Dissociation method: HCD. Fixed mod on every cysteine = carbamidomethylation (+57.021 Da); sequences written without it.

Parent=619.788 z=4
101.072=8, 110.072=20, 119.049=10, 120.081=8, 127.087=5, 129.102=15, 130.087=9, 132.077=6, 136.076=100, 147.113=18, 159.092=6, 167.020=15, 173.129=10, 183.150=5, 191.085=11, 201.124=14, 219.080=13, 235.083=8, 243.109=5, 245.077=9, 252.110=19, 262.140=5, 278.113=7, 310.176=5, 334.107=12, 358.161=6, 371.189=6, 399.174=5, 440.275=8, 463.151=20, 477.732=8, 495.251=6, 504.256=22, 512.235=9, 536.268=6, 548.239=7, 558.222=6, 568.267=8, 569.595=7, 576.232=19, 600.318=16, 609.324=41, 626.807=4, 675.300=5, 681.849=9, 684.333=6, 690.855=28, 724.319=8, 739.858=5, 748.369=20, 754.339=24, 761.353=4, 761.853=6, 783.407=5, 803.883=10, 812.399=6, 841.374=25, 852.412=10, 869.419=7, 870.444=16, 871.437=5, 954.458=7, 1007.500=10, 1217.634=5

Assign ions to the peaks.
imm(Q) 101.072 | imm(H) 110.072 | y1-H2O 129.102 | y1-NH3 130.087 | imm(Y) 136.076 | y1 147.113 | a2 191.085 | b2 219.080 | internal-NQ 243.109 | internal-DE 245.077 | internal-YN 278.113 | b3 334.107 | internal-DEL 358.161 | y3 440.275 | b4 463.151 | y8-H2O²⁺ 495.251 | y8²⁺ 504.256 | b5-CH4SO 512.235 | a5 548.239 | b5-H2O 558.222 | b5 576.232 | y10-H2O²⁺ 600.318 | y10²⁺ 609.324 | b6-CH4SO 675.300 | y11-H2O²⁺ 681.849 | y11²⁺ 690.855 | y12-NH3²⁺ 739.858 | y12²⁺ 748.369 | y6 783.407 | y13-NH3²⁺ 803.883 | y13²⁺ 812.399 | y14²⁺ 869.419 | y7 870.444 | y8 1007.500 | y10 1217.634

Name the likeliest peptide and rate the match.
M(+15.99)ADELYNQDYPIHSVEDRHK
Match confidence: 0.99